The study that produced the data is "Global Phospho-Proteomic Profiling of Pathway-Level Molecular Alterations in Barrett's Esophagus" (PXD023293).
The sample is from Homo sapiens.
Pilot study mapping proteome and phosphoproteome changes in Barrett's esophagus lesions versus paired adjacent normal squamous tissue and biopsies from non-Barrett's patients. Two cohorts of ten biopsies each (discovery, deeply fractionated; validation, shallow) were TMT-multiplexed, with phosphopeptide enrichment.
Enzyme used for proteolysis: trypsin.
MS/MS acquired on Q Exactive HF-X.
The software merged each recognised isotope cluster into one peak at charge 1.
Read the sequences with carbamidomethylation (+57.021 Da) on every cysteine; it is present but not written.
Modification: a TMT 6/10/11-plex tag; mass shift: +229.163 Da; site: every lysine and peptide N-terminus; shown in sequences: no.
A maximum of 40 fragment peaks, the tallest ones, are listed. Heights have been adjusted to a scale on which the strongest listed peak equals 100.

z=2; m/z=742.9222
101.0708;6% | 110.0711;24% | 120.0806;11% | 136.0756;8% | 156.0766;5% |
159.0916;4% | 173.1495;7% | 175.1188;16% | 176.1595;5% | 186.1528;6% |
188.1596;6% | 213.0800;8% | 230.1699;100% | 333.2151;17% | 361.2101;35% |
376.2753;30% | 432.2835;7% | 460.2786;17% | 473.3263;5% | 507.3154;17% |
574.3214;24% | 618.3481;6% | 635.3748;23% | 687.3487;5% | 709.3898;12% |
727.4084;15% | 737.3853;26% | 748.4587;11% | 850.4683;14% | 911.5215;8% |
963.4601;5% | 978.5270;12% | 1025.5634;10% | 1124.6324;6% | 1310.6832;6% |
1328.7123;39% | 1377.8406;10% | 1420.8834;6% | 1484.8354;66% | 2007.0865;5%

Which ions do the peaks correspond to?
immonium Q = 101.0708, immonium Y = 136.0756, whole tag = 230.1699, a1+ = 333.2151, b1+ = 361.2101, y1+ = 376.2753, a2+ = 432.2835, b2+ = 460.2786, y2+ = 507.3154, b3+ = 574.3214, y3-NH3+ = 618.3481, y3+ = 635.3748, a4+ = 709.3898, b4+ = 737.3853, y4+ = 748.4587, b5+ = 850.4683, y5+ = 911.5215, b6+ = 978.5270, y6+ = 1025.5634, y7+ = 1124.6324, p+ = 1484.8354

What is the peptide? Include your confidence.
1. MVNYIQMK (confidence 0.99)